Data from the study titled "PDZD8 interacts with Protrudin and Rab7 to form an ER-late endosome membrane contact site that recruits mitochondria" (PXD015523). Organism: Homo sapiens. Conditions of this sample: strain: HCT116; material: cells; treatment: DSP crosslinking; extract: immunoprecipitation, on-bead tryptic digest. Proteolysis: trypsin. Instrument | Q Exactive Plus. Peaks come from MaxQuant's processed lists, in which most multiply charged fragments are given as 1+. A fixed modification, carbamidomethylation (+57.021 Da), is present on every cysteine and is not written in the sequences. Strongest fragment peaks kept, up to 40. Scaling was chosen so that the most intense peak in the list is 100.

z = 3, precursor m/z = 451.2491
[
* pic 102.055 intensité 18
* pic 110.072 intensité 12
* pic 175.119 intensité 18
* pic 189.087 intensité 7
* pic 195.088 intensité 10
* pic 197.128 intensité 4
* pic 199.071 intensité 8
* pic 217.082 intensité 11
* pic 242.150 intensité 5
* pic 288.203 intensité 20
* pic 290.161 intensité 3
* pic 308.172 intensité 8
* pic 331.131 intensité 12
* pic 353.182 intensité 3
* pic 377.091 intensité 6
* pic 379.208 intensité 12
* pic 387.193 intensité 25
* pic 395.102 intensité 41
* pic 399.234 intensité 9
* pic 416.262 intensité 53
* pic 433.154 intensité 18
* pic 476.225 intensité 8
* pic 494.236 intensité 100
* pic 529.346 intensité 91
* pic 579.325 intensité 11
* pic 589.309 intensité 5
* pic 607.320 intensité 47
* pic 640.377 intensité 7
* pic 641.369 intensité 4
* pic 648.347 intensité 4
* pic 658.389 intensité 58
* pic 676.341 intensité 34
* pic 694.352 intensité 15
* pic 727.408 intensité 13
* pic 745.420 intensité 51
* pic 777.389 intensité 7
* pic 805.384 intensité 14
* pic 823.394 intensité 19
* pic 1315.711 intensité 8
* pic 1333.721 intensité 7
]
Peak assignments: 102.055 (imm E); 110.072 (imm H); 175.119 (y1); 189.087 (internal SE-CO); 195.088 (b2); 199.071 (internal SE-H2O); 217.082 (internal SE); 242.150 (internal LQ); 288.203 (y2); 290.161 (b3-H2O); 308.172 (b3); 379.208 (b4); 399.234 (y3-NH3); 416.262 (y3); 476.225 (b5-H2O); 494.236 (b5); 529.346 (y4); 579.325 (y10^2+); 589.309 (b11^2+); 607.320 (b6); 640.377 (y5-H2O); 658.389 (y5); 676.341 (b7-H2O); 694.352 (b7); 727.408 (y6-H2O); 745.420 (y6); 805.384 (b8-H2O); 823.394 (b8)
Matches:
1. HGLADLSELQLR - 0.99
Mods: none | Elemental formula: C58H98N18O19 | Precursor error: -0.1 ppm | Intensity explained: 83% | Backbone bonds with an ion: 10 of 11 | Protein match: Probable E3 ubiquitin-protein ligase HERC1 (HERC1, Q15751) | Position in protein: 2286-2297 | Taxon: Homo sapiens | Observed mass: 1350.725 Da